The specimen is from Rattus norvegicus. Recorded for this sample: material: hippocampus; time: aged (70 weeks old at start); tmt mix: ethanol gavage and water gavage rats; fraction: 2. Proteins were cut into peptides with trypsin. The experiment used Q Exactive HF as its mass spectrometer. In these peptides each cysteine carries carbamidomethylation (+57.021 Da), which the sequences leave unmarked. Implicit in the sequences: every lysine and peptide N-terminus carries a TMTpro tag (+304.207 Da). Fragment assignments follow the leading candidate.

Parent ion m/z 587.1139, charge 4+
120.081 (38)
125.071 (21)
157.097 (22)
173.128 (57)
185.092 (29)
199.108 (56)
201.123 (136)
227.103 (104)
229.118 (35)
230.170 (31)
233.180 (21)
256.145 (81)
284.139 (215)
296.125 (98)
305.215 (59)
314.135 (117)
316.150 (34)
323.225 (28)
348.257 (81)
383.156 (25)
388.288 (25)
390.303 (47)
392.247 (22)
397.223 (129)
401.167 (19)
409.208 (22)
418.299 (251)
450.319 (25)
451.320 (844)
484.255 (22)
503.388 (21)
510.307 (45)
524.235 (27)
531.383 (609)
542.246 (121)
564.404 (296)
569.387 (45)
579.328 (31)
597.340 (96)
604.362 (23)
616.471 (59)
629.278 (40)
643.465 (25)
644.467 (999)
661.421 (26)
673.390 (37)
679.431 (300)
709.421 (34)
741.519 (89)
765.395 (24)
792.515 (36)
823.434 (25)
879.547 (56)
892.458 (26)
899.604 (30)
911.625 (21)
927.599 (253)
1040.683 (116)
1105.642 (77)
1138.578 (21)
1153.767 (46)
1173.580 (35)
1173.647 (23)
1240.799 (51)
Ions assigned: 451.320 y1, 564.404 y2, 679.431 y3, 792.515 y4, 879.547 y5, 1105.642 y7, 418.299 b1, 531.383 b2, 644.467 b3, 741.519 b4, 927.599 b5, 1040.683 b6, 1153.767 b7, 1240.799 b8, 661.421 y3-H2O, 390.303 a1, 503.388 a2, 616.471 a3, 899.604 a5, 157.097 int(SP-CO), 173.128 int(LS-CO), 185.092 int(SP), 199.108 int(PE-CO), 201.123 int(LS), 227.103 int(PE), 229.118 int(LD), 256.145 int(PW-CO), 284.139 int(PW), 296.125 int(SPE-H2O), 314.135 int(SPE), 316.150 int(SLD), 397.223 int(IPW), 401.167 int(SPES), 510.307 int(LIPW), 542.246 int(PESLD), 597.340 int(PWLLS), 305.215 tag ion
Hits: {"ILIPWLLSPESLDIK": "confident"}
Modifications: only the fixed ones | Monoisotopic mass: 2344.4267 Da | Precursor error: -0.1 ppm | Backbone bonds with an ion: 13 of 14 | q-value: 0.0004 | Source protein: Atlastin-1 (Atl1, Q6PST4) | Location: 299-313 | Precursor neutral mass: 2344.426 Da | Residues whose order the peaks leave open: P9-E10